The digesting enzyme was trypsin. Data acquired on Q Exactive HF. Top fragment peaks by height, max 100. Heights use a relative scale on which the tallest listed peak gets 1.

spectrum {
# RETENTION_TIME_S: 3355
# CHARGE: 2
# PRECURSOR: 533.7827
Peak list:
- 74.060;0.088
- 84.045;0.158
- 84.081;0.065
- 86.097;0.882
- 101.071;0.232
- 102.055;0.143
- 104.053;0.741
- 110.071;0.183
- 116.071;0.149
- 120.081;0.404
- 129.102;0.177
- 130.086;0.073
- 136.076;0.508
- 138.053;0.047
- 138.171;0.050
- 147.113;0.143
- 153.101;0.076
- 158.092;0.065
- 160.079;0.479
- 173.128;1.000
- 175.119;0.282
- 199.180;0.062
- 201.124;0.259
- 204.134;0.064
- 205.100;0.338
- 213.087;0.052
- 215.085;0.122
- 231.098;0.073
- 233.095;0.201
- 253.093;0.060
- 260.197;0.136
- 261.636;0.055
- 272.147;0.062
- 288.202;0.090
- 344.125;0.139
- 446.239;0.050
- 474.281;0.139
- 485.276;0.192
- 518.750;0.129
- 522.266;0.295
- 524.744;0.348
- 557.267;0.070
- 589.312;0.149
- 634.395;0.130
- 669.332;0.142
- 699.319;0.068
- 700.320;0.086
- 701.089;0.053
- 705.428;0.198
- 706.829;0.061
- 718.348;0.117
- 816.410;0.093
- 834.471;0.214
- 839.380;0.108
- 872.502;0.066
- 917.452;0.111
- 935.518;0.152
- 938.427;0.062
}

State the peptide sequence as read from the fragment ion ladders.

Precursor m/z 533.7827 at 2+ works out to 1065.551 Da neutral mass.

y-ion series, C-terminus onward, starting at 19.018 (water plus a proton):
y1 147.113: +128.095 = K
y2 260.197: +113.084 = L/I
y 634.395: +374.198 = a gap, left open
y 705.428: +71.033 = A
y 834.471: +129.043 = E
y 935.518: +101.047 = T
Step from the last y ion to MH+: 131.04 = M

So far the sequence reads MTEA<374.198>LK, with masses in place of the unread parts. I and L are not distinguished.

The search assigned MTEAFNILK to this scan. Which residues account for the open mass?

FNI accounts for the 374.198 gap (calc. 374.195).
The whole peptide comes to 1065.553 Da, against 1065.551 measured.

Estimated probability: 99%
Peak annotations:
imm(T)	74.060
imm(E-H2O)	84.045
imm(K-NH3)	84.081
imm(L/I)	86.097
imm(E)	102.055
imm(M)	104.053
imm(F)	120.081
y1-H2O	129.102
y1-NH3	130.086
y1	147.113
a2	205.100
b2-H2O	215.085
b2	233.095
y2	260.197
b3-H2O	344.125
int. AFNI	446.239
y5	634.395
y6	705.428
y7	834.471
y8	935.518